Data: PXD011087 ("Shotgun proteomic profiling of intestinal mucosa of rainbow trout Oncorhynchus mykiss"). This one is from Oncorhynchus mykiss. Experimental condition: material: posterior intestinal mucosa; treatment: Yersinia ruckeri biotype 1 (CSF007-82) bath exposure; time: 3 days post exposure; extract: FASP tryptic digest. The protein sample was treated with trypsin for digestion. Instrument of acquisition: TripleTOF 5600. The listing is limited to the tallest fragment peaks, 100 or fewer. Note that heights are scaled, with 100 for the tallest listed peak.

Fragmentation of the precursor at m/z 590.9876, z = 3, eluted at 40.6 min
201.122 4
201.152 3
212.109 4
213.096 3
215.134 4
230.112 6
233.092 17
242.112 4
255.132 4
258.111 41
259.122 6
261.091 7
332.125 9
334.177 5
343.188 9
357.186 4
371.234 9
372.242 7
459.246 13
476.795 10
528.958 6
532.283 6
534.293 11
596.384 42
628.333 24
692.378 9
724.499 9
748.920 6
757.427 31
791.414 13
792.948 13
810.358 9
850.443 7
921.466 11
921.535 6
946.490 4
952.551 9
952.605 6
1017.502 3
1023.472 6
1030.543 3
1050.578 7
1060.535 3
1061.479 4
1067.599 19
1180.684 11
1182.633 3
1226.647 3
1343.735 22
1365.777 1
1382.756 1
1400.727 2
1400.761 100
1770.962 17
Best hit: ADALGYLDNNKPKPVR
Match confidence: secure
Alternatives: n/a
Modified residues: none; Monoisotopic mass: 1769.9424 Da; Error: -0.8 ppm; Matched intensity: 61%; Bonds covered: 10 of 15; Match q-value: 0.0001; Measured neutral mass: 1769.941 Da
Ion assignments:
371.234,y3
596.384,y5
952.551,y8
476.795,y8^2
1067.599,y9
534.293,y9^2
1180.684,y10
1343.735,y11
1400.761,y12
757.427,y13^2
792.948,y14^2
850.443,y15^2
258.111,b3
1400.727,b13
1050.578,y9-NH3
1382.756,y12-H2O
692.378,y12-NH3^2
748.920,y13-NH3^2
230.112,a3
334.177,int(LGY)
357.186,int(NNK)